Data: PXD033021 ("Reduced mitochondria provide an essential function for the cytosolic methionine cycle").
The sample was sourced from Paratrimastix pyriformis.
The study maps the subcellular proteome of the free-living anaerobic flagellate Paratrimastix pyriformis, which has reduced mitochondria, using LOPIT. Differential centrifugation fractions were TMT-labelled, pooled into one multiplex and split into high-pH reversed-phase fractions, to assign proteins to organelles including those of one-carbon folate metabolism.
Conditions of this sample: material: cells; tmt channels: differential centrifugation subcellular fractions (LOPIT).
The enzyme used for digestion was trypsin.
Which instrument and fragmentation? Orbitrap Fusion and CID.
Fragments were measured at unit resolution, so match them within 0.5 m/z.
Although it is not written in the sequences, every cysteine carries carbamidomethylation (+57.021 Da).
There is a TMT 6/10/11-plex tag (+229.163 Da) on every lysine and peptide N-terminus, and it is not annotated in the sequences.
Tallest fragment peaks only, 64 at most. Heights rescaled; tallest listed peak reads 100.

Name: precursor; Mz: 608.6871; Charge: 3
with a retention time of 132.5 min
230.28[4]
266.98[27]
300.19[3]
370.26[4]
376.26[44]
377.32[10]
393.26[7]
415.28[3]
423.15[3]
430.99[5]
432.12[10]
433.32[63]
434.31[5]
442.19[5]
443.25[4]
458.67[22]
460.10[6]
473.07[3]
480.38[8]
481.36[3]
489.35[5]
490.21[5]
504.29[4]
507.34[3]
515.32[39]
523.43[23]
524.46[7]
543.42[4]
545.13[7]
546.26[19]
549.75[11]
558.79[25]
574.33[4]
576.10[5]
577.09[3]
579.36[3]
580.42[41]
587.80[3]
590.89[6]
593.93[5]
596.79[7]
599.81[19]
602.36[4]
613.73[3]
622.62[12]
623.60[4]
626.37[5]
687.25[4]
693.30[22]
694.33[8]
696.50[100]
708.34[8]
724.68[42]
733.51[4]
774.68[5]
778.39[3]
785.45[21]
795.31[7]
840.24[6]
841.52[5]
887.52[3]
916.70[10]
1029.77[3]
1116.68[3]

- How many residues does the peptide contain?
  The peptide has 13 residues.

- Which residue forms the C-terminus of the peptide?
  K, that is, lysine.

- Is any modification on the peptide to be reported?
  Negative.

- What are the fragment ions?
  696.50 = b11++, 433.32 = y2+, 376.26 = y1+, 724.68 = b12++, 580.42 = y3+, 515.32 = b8++, 558.79 = b9++, 458.67 = b7++, 785.45 = b6+, 622.62 = b10++, 549.75 = b9-H2O++, 916.70 = b7+, 377.32 = y1+ isotope, 708.34 = y4+, 393.26 = b6++, 434.31 = y2+ isotope, 370.26 = b2-H2O+, 415.28 = y2-H2O+, 1116.68 = b9+, 778.39 = y5-NH3+

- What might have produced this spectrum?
  ASNLGIMLSQFGK, confident

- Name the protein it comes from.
  Disheveled-associated activator of morphogenesis 1 (PAPYR_9395, A0ABQ8U8J3), residues 208 to 220.